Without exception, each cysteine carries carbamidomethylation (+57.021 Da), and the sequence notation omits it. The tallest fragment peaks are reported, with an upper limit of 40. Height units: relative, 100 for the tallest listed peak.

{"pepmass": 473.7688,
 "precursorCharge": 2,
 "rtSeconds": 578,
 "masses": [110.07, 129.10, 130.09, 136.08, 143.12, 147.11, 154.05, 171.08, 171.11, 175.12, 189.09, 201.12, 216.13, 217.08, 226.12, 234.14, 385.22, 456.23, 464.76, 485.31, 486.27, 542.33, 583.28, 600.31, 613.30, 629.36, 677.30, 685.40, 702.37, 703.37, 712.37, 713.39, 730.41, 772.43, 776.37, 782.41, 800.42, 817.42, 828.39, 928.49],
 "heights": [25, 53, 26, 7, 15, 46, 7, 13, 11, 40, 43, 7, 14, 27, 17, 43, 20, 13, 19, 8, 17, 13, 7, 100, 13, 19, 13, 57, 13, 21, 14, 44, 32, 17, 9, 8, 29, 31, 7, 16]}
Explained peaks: y(1) at 147.11, y(2) at 234.14, b(3) at 385.22, b(4) at 486.27, b(5) at 600.31, b(6) at 713.39, b(7) at 800.42, y(1)-H2O at 129.10, y(1)-NH3 at 130.09, y(2)-H2O at 216.13, b(5)-NH3 at 583.28, b(7)-H2O at 782.41, a(6) at 685.40, a(7) at 772.43, internal-DT-CO at 189.09, internal-LS at 201.12, internal-DT at 217.08
Best candidate: RIDTNLSK
Est. probability: 0.99
Molecular formula: C39H71N13O14
Precursor mass error: -1.4 ppm
Share of listed intensity explained: 60%
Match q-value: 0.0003
Order not fixed by the main ion series: R1-D3

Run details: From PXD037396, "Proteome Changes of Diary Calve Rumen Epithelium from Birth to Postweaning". The sample material stems from Bos taurus. Proteolytic enzyme: trypsin. Recorded with HCD fragmentation (instrument: Q Exactive HF).